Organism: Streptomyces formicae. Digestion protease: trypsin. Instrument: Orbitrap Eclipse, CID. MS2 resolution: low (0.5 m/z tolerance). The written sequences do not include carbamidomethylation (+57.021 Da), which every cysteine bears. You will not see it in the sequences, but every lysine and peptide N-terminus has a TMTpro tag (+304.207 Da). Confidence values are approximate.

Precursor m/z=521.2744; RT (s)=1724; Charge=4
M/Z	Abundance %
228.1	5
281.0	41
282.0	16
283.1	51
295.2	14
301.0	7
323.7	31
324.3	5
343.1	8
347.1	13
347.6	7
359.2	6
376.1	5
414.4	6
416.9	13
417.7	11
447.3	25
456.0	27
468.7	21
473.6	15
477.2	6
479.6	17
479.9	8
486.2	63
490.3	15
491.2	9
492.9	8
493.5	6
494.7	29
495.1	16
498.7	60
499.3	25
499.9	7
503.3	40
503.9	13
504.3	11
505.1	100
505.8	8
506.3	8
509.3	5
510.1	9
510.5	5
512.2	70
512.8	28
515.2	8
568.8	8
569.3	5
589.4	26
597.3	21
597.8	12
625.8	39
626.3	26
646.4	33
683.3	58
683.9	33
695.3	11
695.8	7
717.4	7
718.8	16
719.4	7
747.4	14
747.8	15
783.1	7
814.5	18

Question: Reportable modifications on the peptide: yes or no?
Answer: No, there is none to report.

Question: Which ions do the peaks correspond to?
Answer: 568.8 -> y11^2, 597.3 -> y12^2 +G, 625.8 -> y13^2 +G, 683.3 -> y14^2 +D, 718.8 -> y15^2 +A, 747.8 -> y16^2 +G, 498.7 -> y16^3, 783.1 -> y17^2 +A, 376.1 -> b1 +A, 447.3 -> b2 +A, 589.4 -> b4 +AA, 646.4 -> b5 +G, 717.4 -> b6 +A, 695.3 -> b13^2, 814.5 -> b7-H2O

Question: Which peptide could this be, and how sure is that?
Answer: AAAAGADGGTGREPAAHAAR
Assignment confidence: 99%
Other contenders: -

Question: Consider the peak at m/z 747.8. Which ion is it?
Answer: m/z 747.8 = y16^2; the last 16 residues (GADGGTGREPAAHAAR), charge 2+.

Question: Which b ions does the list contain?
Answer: b1, b2, b4, b5, b6 and b13.